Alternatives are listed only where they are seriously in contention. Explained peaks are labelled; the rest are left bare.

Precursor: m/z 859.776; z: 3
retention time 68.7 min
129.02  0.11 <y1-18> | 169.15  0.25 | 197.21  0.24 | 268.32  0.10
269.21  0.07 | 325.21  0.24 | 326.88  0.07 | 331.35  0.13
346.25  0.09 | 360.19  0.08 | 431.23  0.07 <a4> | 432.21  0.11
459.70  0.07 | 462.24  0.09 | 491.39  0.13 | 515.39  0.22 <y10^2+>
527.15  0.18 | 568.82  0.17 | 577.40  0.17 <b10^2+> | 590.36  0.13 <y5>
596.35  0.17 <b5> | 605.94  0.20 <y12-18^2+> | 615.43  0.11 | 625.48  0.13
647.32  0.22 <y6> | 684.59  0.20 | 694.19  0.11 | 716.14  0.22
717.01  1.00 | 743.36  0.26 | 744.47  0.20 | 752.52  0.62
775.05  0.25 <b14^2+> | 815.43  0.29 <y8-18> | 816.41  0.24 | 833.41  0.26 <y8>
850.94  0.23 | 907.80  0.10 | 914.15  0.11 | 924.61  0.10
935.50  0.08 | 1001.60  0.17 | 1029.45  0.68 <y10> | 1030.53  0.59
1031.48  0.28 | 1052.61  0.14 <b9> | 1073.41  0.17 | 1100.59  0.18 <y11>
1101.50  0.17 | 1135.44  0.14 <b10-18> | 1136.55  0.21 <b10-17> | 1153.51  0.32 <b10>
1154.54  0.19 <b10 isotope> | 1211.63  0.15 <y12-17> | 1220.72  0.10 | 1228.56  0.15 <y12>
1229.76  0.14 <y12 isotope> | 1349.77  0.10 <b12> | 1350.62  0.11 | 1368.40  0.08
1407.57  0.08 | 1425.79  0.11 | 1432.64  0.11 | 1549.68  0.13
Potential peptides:
#1 TEDIHLSQQTPVQAPVSVGVSQEK (99%)
Calculated mass: 2576.3082 Da
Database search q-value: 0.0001
Species: Danio rerio
Stretches of unproven order: T1-H5, L6-Q9, P11-V12, P15-V16, S17-V18, V20-K24

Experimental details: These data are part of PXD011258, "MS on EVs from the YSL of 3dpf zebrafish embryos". The biological material was derived from Danio rerio. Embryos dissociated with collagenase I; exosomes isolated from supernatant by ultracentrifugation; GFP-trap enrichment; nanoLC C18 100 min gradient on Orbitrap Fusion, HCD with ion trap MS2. Recorded for this sample: material: extracellular vesicles. Proteins were digested with trypsin. Instrument used: LTQ Orbitrap. Fragmentation used: HCD. Fragment masses are of low resolution, good to about 0.5 m/z.